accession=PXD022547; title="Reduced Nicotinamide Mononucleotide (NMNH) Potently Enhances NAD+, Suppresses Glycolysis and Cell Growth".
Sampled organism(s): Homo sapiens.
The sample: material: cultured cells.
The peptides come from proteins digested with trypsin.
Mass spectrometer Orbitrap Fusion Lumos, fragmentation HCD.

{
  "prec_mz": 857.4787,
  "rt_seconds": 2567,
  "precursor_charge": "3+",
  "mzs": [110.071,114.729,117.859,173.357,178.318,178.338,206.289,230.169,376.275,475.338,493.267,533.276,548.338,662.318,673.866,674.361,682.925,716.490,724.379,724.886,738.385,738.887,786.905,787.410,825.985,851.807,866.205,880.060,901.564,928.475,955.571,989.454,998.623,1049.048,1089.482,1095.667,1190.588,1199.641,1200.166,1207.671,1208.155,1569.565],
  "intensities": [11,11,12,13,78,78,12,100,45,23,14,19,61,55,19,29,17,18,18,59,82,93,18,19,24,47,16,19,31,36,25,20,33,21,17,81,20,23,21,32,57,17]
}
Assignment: [TMT6plex]-SSEEPTEK[TMT6plex]EPPGQLQVK[TMT6plex]
How sure: 0.99
Next best: none
PTMs: a TMT 6/10/11-plex tag on the N-terminus, a TMT 6/10/11-plex tag on K8 and a TMT 6/10/11-plex tag on K17; Calculated monoisotopic mass: 2569.4208 Da; Error: -2.5 ppm; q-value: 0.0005; Protein: Cip1-interacting zinc finger protein (CIZ1, Q9ULV3); Organism: Homo sapiens; Order not shown by the fragments: S1-E3, P5-E7, G12-Q13, L14-Q15
Peak identities: 376.275 = y1+, 475.338 = y2+, 716.490 = y4+, 901.564 = y6+, 998.623 = y7+, 1095.667 = y8+, 548.338 = y8++, 533.276 = b3+, 662.318 = b4+, 989.454 = b7+, 673.866 = b8++, 738.385 = b9++, 786.905 = b10++, 1207.671 = y9-NH3+, 851.807 = precursor-NH3+++, 230.169 = tag ion, 738.887 = b9++ 13C, 787.410 = b10++ 13C